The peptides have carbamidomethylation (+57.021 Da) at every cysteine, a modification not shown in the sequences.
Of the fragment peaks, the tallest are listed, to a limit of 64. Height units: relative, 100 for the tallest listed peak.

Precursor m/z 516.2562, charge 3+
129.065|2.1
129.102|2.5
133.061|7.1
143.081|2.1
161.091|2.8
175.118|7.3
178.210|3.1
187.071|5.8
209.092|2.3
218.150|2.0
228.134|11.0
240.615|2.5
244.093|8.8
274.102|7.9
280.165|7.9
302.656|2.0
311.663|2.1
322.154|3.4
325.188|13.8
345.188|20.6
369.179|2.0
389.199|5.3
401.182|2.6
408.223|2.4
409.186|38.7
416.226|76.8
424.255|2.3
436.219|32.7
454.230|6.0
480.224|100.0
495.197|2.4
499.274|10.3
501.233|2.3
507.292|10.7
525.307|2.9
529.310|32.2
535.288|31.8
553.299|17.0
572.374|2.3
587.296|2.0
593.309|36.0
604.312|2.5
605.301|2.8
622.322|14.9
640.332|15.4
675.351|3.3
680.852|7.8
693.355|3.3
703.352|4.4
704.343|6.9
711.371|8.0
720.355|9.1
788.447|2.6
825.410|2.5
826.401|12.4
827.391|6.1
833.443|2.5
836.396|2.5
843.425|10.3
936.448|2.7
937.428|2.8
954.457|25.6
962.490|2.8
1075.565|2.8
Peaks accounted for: 175.118 -> y1 +R; 322.154 -> y2 +M[+15.9949]; 409.186 -> y3 +S; 480.224 -> y4 +A; 240.615 -> y4^2; 593.309 -> y5 +L; 836.396 -> y7 +DQ; 454.230 -> b4; 553.299 -> b5 +V; 640.332 -> b6 +S; 711.371 -> b7 +A; 826.401 -> b8 +D; 954.457 -> b9 +Q; 345.188 -> y3-64; 416.226 -> y4-64; 529.310 -> y5-64; 703.352 -> y6-18; 704.343 -> y6-17; 209.092 -> b2-18; 436.219 -> b4-18; 535.288 -> b5-18; 622.322 -> b6-18; 693.355 -> b7-18; 936.448 -> b9-18; 937.428 -> b9-17; 525.307 -> a5; 187.071 -> AD internal; 228.134 -> VQ internal; 244.093 -> DQ internal; 274.102 -> SAD internal; 325.188 -> PVQ internal; 424.255 -> PVQV internal
Proposed peptides:
1. EPVQVSADQLASM[+15.9949]R - very high
Modified residues: oxidation on M13; Chemical formula: C63H107N19O24S; Mass error: +0.7 ppm; Intensity explained: 81%; Taxon: Trichoplusia ni; Observed mass: 1545.747 Da; Stretches of unproven order: E1-Q4

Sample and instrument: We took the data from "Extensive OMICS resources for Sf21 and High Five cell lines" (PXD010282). Organisms in this study: Spodoptera frugiperda and Trichoplusia ni. The sample: strain: High Five; material: cells; extract: tryptic peptides, high pH reversed-phase prefractionated; method: MaxQuant Andromeda peak list, HCD FTMS. Protease: trypsin. Where isotope peaks gave a fragment's charge, it was converted to its singly charged m/z.